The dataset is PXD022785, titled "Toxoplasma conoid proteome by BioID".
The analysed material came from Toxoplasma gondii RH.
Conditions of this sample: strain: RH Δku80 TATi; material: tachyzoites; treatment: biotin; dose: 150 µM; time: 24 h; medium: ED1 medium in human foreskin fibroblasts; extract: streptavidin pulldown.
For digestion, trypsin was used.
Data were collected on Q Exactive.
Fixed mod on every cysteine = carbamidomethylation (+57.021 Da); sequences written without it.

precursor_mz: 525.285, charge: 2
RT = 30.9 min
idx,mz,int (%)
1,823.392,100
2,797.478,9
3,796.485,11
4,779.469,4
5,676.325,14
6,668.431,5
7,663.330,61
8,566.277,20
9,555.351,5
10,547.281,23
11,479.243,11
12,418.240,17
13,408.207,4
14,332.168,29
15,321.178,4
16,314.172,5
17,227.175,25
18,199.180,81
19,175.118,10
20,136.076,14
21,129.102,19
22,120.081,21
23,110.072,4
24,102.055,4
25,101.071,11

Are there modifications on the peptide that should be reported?
Nope.

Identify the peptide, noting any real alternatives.
LIFEESGVR, 0.99

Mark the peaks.
102.055 imm E | 120.081 imm F | 175.118 y1 | 199.180 a2 | 227.175 b2 | 418.240 y4 | 547.281 y5 | 676.325 y6 | 823.392 y7
Probably co-isolated: LKAELLQLPSASSSK (3+), giving 321.178 y3 | 408.207 y4 | 479.243 y5 | 555.351 b5 | 566.277 y6 | 663.330 y7 | 668.431 b6 | 796.485 b7